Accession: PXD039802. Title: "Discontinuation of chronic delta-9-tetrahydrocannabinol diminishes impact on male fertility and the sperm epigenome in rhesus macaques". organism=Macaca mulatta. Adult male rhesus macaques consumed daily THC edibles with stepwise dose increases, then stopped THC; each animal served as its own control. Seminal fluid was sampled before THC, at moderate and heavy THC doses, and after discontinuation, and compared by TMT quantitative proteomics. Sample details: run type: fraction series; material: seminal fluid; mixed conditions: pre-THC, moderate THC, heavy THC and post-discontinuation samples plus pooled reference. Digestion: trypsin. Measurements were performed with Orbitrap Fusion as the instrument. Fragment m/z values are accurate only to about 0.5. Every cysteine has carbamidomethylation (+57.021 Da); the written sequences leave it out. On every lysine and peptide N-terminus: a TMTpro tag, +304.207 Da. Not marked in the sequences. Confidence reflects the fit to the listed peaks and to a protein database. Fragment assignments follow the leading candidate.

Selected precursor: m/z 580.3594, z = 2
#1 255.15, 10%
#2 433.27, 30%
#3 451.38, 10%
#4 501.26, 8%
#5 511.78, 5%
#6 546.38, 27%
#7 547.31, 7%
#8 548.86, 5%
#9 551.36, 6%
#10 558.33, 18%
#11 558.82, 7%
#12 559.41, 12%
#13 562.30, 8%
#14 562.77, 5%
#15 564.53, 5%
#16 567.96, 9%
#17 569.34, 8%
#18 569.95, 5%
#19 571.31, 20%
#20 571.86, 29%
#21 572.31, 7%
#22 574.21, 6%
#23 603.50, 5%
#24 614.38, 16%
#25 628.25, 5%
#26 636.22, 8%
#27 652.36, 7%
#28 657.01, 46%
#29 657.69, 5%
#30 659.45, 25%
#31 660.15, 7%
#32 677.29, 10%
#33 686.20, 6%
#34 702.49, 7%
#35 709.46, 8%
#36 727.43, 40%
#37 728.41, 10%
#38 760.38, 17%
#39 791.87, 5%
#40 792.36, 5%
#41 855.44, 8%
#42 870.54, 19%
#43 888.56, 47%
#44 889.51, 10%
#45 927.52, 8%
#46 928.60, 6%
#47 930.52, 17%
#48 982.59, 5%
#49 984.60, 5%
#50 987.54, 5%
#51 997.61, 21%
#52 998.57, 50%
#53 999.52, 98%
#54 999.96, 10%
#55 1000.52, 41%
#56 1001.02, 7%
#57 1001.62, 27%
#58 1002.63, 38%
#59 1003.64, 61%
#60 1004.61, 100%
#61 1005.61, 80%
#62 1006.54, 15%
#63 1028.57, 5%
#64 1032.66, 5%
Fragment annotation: {"255.15": "y2-17", "433.27": "b1", "501.26": "y4", "546.38": "b2", "547.31": "b2+i", "571.31": "precursor-18^2", "614.38": "y5", "659.45": "b3", "709.46": "y6-18", "727.43": "y6", "728.41": "y6+i", "760.38": "b4", "870.54": "b5-18", "888.56": "b5", "889.51": "b5+i"}
Leading candidate: QLLTQPR
Posterior probability: 0.98
Mods: only the fixed ones
Molecular formula: C45[13C]7H91N13[15N]2O14
Theoretical neutral mass: 1158.7045 Da
Explained intensity: 25%
Backbone bonds with an ion: 5 of 6
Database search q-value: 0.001
Residues the ladder does not order: P6-R7